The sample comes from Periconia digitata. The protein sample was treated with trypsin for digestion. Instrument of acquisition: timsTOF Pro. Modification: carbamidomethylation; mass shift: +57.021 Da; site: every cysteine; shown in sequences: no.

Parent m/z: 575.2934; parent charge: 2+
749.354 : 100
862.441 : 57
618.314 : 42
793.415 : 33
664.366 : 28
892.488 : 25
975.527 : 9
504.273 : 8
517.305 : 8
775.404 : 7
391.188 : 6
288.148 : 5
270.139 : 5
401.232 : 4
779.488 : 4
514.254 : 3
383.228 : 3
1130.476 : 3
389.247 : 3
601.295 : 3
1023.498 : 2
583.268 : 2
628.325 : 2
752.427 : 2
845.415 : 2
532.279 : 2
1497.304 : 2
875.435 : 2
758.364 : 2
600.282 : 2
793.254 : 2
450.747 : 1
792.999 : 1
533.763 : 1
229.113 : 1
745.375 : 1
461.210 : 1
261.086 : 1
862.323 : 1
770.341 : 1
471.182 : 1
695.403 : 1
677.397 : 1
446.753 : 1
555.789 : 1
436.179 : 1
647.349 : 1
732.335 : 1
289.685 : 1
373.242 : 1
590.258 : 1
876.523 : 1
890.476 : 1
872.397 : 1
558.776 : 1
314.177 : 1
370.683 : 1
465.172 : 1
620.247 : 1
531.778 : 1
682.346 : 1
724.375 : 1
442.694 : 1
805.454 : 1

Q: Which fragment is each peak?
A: {"391.188": "y3", "504.273": "y4", "618.314": "y5", "749.354": "y6", "862.441": "y7", "975.527": "y8", "531.778": "y9(2+)", "288.148": "b3", "401.232": "b4", "532.279": "b5", "601.295": "y5-NH3", "732.335": "y6-NH3", "845.415": "y7-NH3", "270.139": "b3-H2O", "383.228": "b4-H2O", "373.242": "a4"}

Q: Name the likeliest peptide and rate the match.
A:
  SSLLMNLESR 99%

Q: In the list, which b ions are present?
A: b3, b4 and b5.